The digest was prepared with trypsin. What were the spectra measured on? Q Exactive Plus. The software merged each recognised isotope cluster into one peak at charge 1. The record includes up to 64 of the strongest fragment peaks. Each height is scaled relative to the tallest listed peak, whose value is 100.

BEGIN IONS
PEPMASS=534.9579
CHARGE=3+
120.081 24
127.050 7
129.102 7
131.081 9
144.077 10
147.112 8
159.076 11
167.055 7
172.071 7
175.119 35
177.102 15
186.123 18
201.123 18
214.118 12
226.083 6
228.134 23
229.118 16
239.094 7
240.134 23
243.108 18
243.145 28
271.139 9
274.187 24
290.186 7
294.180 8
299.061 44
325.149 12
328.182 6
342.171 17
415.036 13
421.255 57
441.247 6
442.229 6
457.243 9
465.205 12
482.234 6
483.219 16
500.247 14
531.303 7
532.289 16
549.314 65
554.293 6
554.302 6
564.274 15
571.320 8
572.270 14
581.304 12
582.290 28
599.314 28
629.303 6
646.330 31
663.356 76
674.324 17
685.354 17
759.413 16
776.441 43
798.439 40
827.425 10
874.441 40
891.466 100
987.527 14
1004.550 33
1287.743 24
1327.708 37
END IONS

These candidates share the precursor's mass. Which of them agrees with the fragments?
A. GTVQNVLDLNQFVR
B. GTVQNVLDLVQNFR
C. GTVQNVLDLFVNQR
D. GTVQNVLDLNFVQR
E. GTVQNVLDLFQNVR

(A)
Ion types: b and y; matched: 12 for A, 9 for B, 9 for C, 10 for D and 10 for E.

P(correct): 0.99
Marked peaks: F immonium = 120.081 | a2 = 131.081 | b2 = 159.076 | y1 = 175.119 | NV-CO internal = 186.123 | TV internal = 201.123 | NV internal = 214.118 | VQ internal = 228.134 | LD internal = 229.118 | b3-H2O = 240.134 | QN internal = 243.108 | y2 = 274.187 | y3 = 421.255 | VQNV internal = 441.247 | NVLD internal = 442.229 | b5-H2O = 482.234 | b5-NH3 = 483.219 | b5 = 500.247 | y4-H2O = 531.303 | y4-NH3 = 532.289 | y4 = 549.314 | a6 = 571.320 | b6-H2O = 581.304 | b6-NH3 = 582.290 | b6 = 599.314 | y5-NH3 = 646.330 | y5 = 663.356 | y6-NH3 = 759.413 | y6 = 776.441 | b8 = 827.425 | y7-NH3 = 874.441 | y7 = 891.466 | y8-NH3 = 987.527 | y8 = 1004.550 | y11-H2O = 1327.708